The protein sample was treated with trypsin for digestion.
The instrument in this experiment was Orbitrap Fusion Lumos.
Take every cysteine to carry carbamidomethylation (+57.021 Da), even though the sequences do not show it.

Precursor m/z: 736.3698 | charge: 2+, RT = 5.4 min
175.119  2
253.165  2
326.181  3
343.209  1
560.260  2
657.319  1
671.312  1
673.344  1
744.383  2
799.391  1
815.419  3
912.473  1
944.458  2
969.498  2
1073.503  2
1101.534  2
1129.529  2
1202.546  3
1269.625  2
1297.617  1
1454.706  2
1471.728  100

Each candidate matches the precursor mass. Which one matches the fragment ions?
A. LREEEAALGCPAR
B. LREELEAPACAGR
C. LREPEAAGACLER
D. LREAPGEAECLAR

Result: A, LREEEAALGCPAR.

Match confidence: confident, 99%
Marked peaks: 175.119 is y1, 253.165 is b2-NH3, 326.181 is y3-NH3, 343.209 is y3, 560.260 is y5, 657.319 is b5, 671.312 is y12-NH3²⁺, 673.344 is y6, 744.383 is y7, 799.391 is b7, 815.419 is y8, 912.473 is b8, 944.458 is y9, 969.498 is b9, 1073.503 is y10, 1101.534 is a10, 1129.529 is b10, 1202.546 is y11, 1269.625 is a12, 1297.617 is b12, 1471.728 is precursor